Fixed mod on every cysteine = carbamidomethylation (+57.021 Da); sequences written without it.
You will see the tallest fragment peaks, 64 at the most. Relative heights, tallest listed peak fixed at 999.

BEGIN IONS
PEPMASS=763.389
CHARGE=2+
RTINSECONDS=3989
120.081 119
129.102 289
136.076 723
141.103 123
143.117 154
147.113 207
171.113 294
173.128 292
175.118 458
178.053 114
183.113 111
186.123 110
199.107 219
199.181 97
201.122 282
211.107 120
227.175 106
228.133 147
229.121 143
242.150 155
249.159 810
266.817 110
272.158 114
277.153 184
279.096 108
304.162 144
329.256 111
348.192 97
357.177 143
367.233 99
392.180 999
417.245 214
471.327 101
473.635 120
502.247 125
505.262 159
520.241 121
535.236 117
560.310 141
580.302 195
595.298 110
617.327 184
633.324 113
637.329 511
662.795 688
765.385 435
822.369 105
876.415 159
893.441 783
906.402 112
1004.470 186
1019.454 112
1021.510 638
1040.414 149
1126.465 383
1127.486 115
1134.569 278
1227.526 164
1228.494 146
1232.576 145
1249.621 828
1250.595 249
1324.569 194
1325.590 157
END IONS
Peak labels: b3 (392.180), y10 (1249.621), a2 (249.159), y7 (893.441), immonium Y (136.076), y8 (1021.510), y5 (637.329), y1 (175.118), y6 (765.385), y9 (1134.569), y3 (417.245), y4 (580.302), y8-NH3 (1004.470), b2 (277.153), b4 (505.262), y7-NH3 (876.415), int. LQ (242.150), y10-NH3 (1232.576), y2 (304.162), int. DLQ (357.177), y8-H2O++ (502.247), int. YDLQ (520.241), b5 (633.324), int. YD (279.096)
Possible sequences:
1) LYDLQQQGYIER: 0.99
Formula: C68H104N18O22; Calculated mass: 1524.7573 Da; Bond coverage: 10 of 11; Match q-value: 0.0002; Protein's organism: Marchantia polymorpha; Precursor neutral mass: 1524.763 Da; Order not shown by the fragments: L1-Y2

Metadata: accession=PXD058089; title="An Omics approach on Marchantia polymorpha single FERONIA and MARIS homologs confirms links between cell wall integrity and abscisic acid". The biological source of the sample is Marchantia polymorpha. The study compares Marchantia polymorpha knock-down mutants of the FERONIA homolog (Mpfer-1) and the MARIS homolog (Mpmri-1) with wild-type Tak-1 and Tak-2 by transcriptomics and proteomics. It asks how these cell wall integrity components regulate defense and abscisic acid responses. The sample: run type: fraction series; material: thallus with rhizoids; pooled conditions: Tak-1, Tak-2, Mpfer-1, Mpmri-1; extract: strong cation exchange fractionation; fraction: SCX fraction 5. Proteins were proteolysed with trypsin. Instrument and fragmentation method: Q Exactive Plus, HCD.